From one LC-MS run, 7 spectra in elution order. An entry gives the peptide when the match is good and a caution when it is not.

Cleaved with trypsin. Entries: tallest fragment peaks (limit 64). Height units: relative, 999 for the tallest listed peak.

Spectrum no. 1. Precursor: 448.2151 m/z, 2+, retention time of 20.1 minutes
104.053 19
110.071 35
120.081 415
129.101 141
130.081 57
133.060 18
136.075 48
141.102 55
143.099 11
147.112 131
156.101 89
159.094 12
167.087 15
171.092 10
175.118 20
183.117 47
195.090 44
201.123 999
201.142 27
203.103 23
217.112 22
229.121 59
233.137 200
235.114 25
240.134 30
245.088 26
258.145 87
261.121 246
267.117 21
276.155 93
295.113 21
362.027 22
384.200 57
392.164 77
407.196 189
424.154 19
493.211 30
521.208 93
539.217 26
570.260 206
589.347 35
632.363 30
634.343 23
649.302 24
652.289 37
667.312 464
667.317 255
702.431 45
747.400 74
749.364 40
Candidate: DIPYMEK - probable
Modified residues: none; Residues the ladder does not order: D1-I2
Peak annotations: 201.123 = a2, 667.312 = y5, 261.121 = int PY, 570.260 = y4, 407.196 = y3, 129.101 = y1-H2O, 147.112 = y1, 521.208 = int PYME, 276.155 = y2, 258.145 = y2-H2O, 392.164 = int PYM, 229.121 = b2, 136.075 = Imm-Y, 649.302 = y5-H2O, 295.113 = int YM, 267.117 = int YM-CO, 104.053 = Imm-M, 424.154 = int YME

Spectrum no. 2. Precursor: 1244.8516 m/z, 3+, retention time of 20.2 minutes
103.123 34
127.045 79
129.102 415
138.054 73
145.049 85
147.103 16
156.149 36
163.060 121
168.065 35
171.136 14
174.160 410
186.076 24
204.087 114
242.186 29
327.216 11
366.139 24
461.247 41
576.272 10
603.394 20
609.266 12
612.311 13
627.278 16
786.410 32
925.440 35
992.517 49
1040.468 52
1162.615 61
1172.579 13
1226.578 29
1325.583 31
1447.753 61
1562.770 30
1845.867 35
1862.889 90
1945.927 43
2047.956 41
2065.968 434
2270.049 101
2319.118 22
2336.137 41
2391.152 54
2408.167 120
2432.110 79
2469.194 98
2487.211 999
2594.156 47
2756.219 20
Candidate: no peptide assigned

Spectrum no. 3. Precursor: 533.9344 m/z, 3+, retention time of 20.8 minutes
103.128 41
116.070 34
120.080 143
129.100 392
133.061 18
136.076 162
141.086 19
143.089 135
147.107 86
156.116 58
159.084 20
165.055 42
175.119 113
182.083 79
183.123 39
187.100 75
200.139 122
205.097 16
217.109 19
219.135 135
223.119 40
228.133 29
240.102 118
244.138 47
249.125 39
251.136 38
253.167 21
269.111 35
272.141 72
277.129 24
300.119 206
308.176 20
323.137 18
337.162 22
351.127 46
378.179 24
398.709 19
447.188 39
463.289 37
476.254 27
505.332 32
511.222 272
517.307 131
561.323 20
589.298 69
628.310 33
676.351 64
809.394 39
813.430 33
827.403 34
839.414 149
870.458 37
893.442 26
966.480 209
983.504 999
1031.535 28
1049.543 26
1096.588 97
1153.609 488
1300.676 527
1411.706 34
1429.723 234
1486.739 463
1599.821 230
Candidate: not identified

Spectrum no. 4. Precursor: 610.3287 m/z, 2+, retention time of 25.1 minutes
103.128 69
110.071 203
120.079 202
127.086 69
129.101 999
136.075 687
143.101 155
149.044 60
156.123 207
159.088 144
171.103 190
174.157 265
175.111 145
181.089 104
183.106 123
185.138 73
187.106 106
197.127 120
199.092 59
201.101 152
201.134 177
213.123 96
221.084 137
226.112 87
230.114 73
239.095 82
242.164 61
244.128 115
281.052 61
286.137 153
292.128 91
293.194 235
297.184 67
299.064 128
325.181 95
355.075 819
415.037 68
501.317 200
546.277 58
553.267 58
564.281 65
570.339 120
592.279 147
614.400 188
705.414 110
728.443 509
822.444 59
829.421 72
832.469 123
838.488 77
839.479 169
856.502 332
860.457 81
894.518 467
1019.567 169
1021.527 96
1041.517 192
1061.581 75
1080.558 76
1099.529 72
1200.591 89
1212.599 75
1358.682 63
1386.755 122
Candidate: EAYQNINVLR - probable
Modified residues: none; Residues the ladder does not order: E1-A2, N7-R10
Peak annotations: 136.075 = Imm-Y, 728.443 = y6, 856.502 = y7, 501.317 = y4, 614.400 = y5, 839.479 = y7-NH3, 1019.567 = y8

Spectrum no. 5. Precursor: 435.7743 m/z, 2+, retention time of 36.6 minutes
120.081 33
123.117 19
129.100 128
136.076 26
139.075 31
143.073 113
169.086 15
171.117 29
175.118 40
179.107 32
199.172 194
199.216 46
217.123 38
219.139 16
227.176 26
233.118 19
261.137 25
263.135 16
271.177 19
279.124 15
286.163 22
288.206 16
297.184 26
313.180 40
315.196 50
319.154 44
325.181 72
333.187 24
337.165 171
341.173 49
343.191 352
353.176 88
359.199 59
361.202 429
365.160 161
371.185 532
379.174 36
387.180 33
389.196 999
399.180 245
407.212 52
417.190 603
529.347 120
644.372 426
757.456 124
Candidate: LLDQLLR - unlikely; LLDQILR - unlikely; LIDQLIR - unlikely; LILDQLR - unlikely
Peak annotations, assuming the first: 644.372 = y5, 757.456 = y6, 529.347 = y4, 175.118 = y1, 227.176 = b2, 271.177 = y2-NH3, 288.206 = y2

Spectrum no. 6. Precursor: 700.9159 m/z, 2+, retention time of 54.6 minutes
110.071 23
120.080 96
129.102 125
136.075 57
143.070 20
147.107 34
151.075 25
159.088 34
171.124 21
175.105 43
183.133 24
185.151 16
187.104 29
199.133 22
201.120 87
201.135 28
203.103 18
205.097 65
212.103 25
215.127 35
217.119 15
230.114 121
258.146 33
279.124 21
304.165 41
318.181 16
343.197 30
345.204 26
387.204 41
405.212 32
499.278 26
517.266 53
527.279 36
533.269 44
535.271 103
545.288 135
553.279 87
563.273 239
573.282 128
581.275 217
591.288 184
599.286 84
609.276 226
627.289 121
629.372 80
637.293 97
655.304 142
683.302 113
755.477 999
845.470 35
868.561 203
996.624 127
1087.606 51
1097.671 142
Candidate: FGVTQIPTLVAVR - probable
Modified residues: none; Residues the ladder does not order: F1-G2, P7-R13
Peak annotations: 755.477 = y7, 868.561 = y8, 1097.671 = y10, 996.624 = y9, 120.080 = Imm-F, 205.097 = b2, 533.269 = b5, 304.165 = b3, 387.204 = b4-H2O, 258.146 = int GVT, 405.212 = b4, 343.197 = int TQI

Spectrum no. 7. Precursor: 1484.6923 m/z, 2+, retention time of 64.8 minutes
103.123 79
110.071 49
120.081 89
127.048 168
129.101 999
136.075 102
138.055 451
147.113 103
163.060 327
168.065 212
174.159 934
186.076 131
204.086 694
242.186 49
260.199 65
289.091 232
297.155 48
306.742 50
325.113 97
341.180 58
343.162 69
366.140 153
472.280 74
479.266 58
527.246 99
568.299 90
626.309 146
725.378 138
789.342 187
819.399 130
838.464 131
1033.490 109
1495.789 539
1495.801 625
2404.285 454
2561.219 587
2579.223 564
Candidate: none found